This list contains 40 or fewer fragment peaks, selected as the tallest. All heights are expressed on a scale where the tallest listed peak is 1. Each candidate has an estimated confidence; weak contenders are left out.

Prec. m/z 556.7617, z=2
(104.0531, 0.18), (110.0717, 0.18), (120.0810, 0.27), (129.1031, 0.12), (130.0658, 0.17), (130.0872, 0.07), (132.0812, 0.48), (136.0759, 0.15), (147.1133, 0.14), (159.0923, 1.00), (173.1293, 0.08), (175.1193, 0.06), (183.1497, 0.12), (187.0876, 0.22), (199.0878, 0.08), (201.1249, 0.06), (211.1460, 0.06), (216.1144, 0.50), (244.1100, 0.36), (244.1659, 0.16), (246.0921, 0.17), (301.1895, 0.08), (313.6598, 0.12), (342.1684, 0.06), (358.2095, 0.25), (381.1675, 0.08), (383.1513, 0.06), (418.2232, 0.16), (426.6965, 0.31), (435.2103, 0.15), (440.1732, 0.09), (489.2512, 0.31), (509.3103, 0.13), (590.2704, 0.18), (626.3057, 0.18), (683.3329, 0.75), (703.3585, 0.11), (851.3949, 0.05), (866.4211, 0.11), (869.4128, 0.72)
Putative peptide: GWWGHMGGPK - almost certain, 99%
Elemental formula: C52H69N15O11S; Share of listed intensity explained: 70%; Bonds covered: 8 of 9; Protein: Cytochrome b-c1 complex subunit 8, mitochondrial (QCR8, P08525); Specificity: one end was not made by the enzyme
Matched peaks:
(104.0531, 0.18) [immonium M], (110.0717, 0.18) [immonium H], (120.0810, 0.27) [?], (129.1031, 0.12) [y1-H2O], (130.0658, 0.17) [?], (130.0872, 0.07) [y1-NH3], (132.0812, 0.48) [?], (136.0759, 0.15) [?], (147.1133, 0.14) [y1], (159.0923, 1.00) [immonium W], (173.1293, 0.08) [?], (175.1193, 0.06) [?], (183.1497, 0.12) [?], (187.0876, 0.22) [?], (199.0878, 0.08) [?], (201.1249, 0.06) [?], (211.1460, 0.06) [?], (216.1144, 0.50) [a2], (244.1100, 0.36) [b2], (244.1659, 0.16) [y2], (246.0921, 0.17) [int MGG], (301.1895, 0.08) [y3], (313.6598, 0.12) [y6(2+)], (342.1684, 0.06) [y7(2+)], (358.2095, 0.25) [y4], (381.1675, 0.08) [int WGH], (383.1513, 0.06) [int GHMG], (418.2232, 0.16) [?], (426.6965, 0.31) [y8-NH3(2+)], (435.2103, 0.15) [y8(2+)], (440.1732, 0.09) [?], (489.2512, 0.31) [y5], (509.3103, 0.13) [?], (590.2704, 0.18) [?], (626.3057, 0.18) [y6], (683.3329, 0.75) [y7], (703.3585, 0.11) [?], (851.3949, 0.05) [?], (866.4211, 0.11) [?], (869.4128, 0.72) [y8]

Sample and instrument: Species sampled: Saccharomyces cerevisiae. Conditions of this sample: material: mitochondria; genotype: wild type; method: Orbitrap Exploris 480, DDA positive mode. Enzymatic digestion was performed using trypsin. The method of fragmentation was HCD.